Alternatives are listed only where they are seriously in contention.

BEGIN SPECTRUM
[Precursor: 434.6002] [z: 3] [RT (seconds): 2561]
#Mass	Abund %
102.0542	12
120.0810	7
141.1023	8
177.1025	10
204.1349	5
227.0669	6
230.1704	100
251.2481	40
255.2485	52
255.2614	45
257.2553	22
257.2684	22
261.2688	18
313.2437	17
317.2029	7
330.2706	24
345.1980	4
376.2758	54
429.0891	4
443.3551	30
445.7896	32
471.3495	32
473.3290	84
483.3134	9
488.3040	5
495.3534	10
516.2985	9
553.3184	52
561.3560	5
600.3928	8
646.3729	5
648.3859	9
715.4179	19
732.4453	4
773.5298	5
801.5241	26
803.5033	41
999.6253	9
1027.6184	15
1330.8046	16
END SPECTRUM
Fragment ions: {"102.0542": "imm. E", "230.1704": "intact tag", "330.2706": "a1", "376.2758": "y1", "443.3551": "a2", "471.3495": "b2", "473.3290": "y2", "600.3928": "b3", "715.4179": "b4"}
What it could be:
#1 K(tmt)LEDNPK(tmt) 80%

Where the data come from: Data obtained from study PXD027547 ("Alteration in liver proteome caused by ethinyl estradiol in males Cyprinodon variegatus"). Source organism: Cyprinodon variegatus. Recorded for this sample: run type: fraction series; material: liver; sex: male; TMT mix: 5 ethinyl estradiol 100 ng/L pools and 5 solvent control (DMSO) pools; time: 7 days exposure. Digestion of the proteins employed trypsin. Mass spectrometer: LTQ Orbitrap Elite.